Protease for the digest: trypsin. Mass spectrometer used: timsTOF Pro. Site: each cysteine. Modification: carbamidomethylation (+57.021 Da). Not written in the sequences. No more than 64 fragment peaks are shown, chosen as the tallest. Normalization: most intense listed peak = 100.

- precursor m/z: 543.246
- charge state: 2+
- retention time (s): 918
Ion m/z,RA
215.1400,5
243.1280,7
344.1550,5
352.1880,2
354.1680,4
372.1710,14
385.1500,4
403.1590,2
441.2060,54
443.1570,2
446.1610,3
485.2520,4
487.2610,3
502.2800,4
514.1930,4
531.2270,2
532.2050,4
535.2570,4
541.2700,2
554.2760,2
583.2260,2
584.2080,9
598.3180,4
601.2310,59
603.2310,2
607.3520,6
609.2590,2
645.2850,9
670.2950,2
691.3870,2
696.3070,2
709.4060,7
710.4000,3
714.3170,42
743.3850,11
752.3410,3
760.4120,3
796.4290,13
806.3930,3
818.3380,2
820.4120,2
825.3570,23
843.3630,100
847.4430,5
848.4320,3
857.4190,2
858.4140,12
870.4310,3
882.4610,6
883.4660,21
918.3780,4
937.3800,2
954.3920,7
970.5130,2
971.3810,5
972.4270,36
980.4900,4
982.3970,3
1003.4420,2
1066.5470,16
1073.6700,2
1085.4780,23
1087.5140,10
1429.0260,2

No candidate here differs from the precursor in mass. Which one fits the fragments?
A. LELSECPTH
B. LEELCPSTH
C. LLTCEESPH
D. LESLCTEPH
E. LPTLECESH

Option: B; peptide: LEELCPSTH. The b and y ion matches total 2 for A, 9 for B, 1 for C, 2 for D and 1 for E.

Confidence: 0.99
Annotated peaks: y7 843.3630, y5 601.2310, y4 441.2060, y6 714.3170, y8 972.4270, prec 1085.4780, y7-18 825.3570, b3 372.1710, b5 645.2850, y8-18 954.3920, b2 243.1280, y3 344.1550, a2 215.1400, internal-ELC-18 385.1500, b3-18 354.1680, internal-EELC 532.2050, b4 485.2520, y6-18 696.3070, internal-ELC 403.1590, y5-18 583.2260